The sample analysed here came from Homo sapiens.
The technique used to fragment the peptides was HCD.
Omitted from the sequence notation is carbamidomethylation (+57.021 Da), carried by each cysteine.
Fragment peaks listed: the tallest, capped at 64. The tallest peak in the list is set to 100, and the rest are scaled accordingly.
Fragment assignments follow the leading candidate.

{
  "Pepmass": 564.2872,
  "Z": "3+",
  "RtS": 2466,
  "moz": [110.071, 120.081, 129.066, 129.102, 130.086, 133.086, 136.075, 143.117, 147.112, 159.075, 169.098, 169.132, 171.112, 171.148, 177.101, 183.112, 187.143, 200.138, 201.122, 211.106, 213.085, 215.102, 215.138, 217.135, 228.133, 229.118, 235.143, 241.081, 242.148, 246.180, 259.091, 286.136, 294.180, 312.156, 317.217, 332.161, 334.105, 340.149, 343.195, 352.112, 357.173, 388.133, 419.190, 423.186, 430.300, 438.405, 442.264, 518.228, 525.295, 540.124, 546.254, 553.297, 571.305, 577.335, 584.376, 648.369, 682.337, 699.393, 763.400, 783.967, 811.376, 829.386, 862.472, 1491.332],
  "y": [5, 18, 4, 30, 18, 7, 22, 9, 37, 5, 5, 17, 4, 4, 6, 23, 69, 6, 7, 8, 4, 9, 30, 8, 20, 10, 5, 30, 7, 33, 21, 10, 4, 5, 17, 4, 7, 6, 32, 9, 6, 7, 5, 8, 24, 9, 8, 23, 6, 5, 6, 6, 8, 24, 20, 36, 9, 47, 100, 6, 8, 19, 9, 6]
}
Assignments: {"y1 +K": 147.112, "y2 +V": 246.180, "y3 +A": 317.217, "y4 +L": 430.300, "y5 +M(ox)": 577.335, "y6 +A": 648.369, "y7 +D": 763.400, "y8 +V": 862.472, "b2 +TL": 215.138, "b3 +Q": 343.195, "b4 +V": 442.264, "b5 +E": 571.305, "b7 +EE": 829.386, "y1-H2O": 129.102, "y1-NH3": 130.086, "y6-CH4SO": 584.376, "b5-H2O": 553.297, "b6-H2O": 682.337, "b7-H2O": 811.376, "a2": 187.143, "internal AV-CO": 143.117, "internal AV": 171.112, "internal QV-CO": 200.138, "internal VE-CO": 201.122, "internal VE-H2O": 211.106, "internal VD": 215.102, "internal QV": 228.133, "internal VE": 229.118, "internal EE-H2O": 241.081, "internal LQ": 242.148, "internal EE": 259.091, "internal VDA": 286.136, "internal AM(ox)L": 332.161, "internal DAM(ox)": 334.105, "internal QVE": 357.173, "internal EEE": 388.133}
Proposed peptide: TLQVEEEVDAM(ox)LAVK - almost certain, 99%
PTMs: oxidation on M11; Monoisotopic mass: 1689.8495 Da; Error: -5.7 ppm; Backbone bonds with an ion: 12 of 14; Measured neutral mass: 1689.840 Da; Order taken from the database: T1-L2